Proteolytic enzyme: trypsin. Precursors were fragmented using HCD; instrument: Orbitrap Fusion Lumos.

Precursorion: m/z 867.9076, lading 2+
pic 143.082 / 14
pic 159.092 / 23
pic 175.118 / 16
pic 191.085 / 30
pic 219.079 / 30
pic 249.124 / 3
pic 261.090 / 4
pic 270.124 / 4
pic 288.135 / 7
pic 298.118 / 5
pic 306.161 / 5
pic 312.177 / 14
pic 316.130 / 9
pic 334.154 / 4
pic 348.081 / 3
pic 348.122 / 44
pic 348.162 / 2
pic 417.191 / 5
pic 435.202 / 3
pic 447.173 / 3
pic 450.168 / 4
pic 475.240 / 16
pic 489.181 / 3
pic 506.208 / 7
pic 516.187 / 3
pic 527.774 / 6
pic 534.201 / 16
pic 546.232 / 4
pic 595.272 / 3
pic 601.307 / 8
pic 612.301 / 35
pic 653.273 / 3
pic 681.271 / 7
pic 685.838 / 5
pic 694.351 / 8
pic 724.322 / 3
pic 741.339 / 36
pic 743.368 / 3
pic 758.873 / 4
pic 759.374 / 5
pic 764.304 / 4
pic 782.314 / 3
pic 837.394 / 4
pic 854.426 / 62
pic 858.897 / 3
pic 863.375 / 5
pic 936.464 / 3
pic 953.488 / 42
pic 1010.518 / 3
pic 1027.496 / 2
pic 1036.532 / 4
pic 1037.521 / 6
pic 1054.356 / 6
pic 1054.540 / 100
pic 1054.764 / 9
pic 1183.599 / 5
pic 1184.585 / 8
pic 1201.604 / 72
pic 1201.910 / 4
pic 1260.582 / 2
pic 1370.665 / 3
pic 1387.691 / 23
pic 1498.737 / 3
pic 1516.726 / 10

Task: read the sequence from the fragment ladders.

A neutral mass of 1733.801 Da follows from the precursor at m/z 867.9076 with charge 2+.

From the C-terminus, the y series, with water plus one proton (19.018) as its origin:
y1 175.118: +156.100 = R
y2 312.177: +137.059 = H
y3 475.240: +163.063 = Y
y4 612.301: +137.061 = H
y5 741.339: +129.038 = E
y6 854.426: +113.087 = L/I
y7 953.488: +99.062 = V
y8 1054.540: +101.052 = T
y9 1201.604: +147.064 = F
y10 1387.691: +186.087 = W
y11 1516.726: +129.035 = E
The gap from the last y ion to the whole peptide (MH+) is 218.08, which corresponds to a gap, perhaps A + M(+15.99), or M + S

Reading from the N-terminal end, the b series starts at a proton (1.007):
b2 219.079: +218.072 = a gap, perhaps A + M(+15.99), or M + S
b3 348.122: +129.043 = E
b4 534.201: +186.079 = W
b5 681.271: +147.070 = F
b6 782.314: +101.043 = T
b ion 1260.582: +478.268 = a gap, not read here
Subtracting water and the last b ion from MH+: 456.22 = a gap, not read here

Combined: [218.072]EWFTVLEHYHR. These steps give only the mass of each gap. Read L as L or I.

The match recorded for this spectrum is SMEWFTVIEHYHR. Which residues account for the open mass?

Gap 218.072 -> SM (218.073)
Its calculated mass is 1733.798 Da, and the precursor gives 1733.801.

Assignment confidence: secure, 99%
Fragment annotation:
y8 1054.540
y9 1201.604
y6 854.426
b3 348.122
y7 953.488
y5 741.339
y4 612.301
a2 191.085
b2 219.079
y10 1387.691
immonium W 159.092
y1 175.118
b4 534.201
y3 475.240
y2 312.177
y11 1516.726
int(EW) 316.130
y10++ 694.351
y9-NH3 1184.585
y9++ 601.307
int(EW-CO) 288.135
a4 506.208
b5 681.271
y8-NH3 1037.521
y8++ 527.774
y10-NH3++ 685.838
y9-H2O 1183.599
int(WF-CO) 306.161
int(EW-H2O) 298.118
int(WFT-H2O) 417.191
y11++ iso1 759.374
b7-H2O 863.375
y11++ 758.873
b6-H2O 764.304
y6-NH3 837.394
int(ME) 261.090
y8-H2O 1036.532
int(WF) 334.154
int(WFT) 435.202
b6 782.314
y10-NH3 1370.665
prec-H2O++ 858.897
y5-NH3 724.322
y4-NH3 595.272
int(FT) 249.124
a5 653.273
y7-NH3 936.464
b4-H2O 516.187
y11-H2O 1498.737
b10 1260.582